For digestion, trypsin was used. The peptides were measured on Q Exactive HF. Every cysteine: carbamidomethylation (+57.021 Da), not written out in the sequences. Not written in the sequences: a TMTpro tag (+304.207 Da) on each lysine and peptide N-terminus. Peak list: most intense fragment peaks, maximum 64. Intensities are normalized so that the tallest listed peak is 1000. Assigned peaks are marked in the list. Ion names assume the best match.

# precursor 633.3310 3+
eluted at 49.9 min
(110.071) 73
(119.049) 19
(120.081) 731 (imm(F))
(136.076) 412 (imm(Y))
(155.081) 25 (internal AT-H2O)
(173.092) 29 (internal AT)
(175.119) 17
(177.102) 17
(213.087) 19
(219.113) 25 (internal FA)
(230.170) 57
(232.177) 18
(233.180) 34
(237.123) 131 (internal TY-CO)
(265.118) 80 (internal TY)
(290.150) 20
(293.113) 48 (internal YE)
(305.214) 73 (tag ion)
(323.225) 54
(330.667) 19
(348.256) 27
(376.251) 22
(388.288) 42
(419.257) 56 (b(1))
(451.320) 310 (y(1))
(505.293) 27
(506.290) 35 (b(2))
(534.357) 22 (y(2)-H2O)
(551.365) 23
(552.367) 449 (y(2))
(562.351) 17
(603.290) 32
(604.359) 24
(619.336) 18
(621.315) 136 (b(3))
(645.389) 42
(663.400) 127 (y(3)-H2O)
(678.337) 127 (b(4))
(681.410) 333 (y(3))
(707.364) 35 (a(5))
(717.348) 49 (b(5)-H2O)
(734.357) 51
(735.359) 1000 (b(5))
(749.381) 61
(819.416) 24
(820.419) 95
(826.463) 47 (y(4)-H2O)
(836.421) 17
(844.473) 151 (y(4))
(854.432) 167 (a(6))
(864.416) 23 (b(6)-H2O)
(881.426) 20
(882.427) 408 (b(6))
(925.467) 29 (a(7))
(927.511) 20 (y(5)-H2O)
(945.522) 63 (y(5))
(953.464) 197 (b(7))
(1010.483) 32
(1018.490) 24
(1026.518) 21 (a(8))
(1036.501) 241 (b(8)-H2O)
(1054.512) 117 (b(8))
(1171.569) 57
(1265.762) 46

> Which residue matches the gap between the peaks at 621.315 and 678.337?
Gap 57.022: glycine (G), residue mass 57.021.

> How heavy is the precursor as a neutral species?
Take the m/z, subtract 1.00728, multiply what remains by 3, and you get 1896.971 Da.

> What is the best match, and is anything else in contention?
NSDGGFATYETK
Posterior probability: 99%

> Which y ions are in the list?
y1, y2, y3, y4 and y5.

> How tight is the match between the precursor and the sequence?
The deviation from the calculated m/z of 633.3311 is -0.1 ppm.